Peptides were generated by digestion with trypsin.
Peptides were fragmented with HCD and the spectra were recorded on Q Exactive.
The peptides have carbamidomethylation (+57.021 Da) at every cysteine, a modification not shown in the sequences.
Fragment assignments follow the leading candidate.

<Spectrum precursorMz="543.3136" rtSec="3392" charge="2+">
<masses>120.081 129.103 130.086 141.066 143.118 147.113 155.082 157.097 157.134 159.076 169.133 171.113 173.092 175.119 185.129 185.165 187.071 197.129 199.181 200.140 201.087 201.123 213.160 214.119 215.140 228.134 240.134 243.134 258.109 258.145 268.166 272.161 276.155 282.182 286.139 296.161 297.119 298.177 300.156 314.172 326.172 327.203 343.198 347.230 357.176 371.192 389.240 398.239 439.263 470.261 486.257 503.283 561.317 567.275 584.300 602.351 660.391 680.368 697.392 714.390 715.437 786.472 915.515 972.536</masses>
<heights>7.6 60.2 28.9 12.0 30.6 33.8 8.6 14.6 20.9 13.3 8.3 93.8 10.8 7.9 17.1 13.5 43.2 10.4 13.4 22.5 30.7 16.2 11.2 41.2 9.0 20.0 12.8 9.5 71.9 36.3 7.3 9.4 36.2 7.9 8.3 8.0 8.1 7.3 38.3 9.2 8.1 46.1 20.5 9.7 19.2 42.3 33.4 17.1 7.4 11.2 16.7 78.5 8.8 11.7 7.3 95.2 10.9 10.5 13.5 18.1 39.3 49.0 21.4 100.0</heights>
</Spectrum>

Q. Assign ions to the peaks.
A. 147.11 [y1 +K], 276.16 [y2 +E], 389.24 [y3 +I], 503.28 [y4 +N], 602.35 [y5 +V], 715.44 [y6 +I], 786.47 [y7 +A], 915.52 [y8 +E], 972.54 [y9 +G], 171.11 [b2 +IG], 300.16 [b3 +E], 371.19 [b4 +A], 697.39 [b7 +IVN], 129.10 [y1-H2O], 130.09 [y1-NH3], 258.15 [y2-H2O], 486.26 [y4-NH3], 680.37 [b7-NH3], 143.12 [a2], 272.16 [a3], 343.20 [a4], 157.13 [internal AI-CO], 159.08 [internal GE-CO], 173.09 [internal EA-CO], 185.13 [internal AI], 185.17 [internal IV-CO], 187.07 [internal GE], 200.14 [internal NI-CO], 201.09 [internal EA], 213.16 [internal IV], 214.12 [internal VN], 215.14 [internal IE-CO], 228.13 [internal NI], 243.13 [internal IE], 258.11 [internal GEA], 296.16 [internal EAI-H2O], 314.17 [internal EAI], 327.20 [internal IVN], 357.18 [internal NIE], 398.24 [internal AIVN]

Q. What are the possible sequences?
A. IGEAIVNIEK, probability 0.99

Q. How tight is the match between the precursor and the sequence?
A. From the calculated m/z, 543.3137, an error of -0.2 ppm follows.

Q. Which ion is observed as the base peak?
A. Peak at m/z 972.536, assigned y9: the last 9 residues (GEAIVNIEK), charge 1+.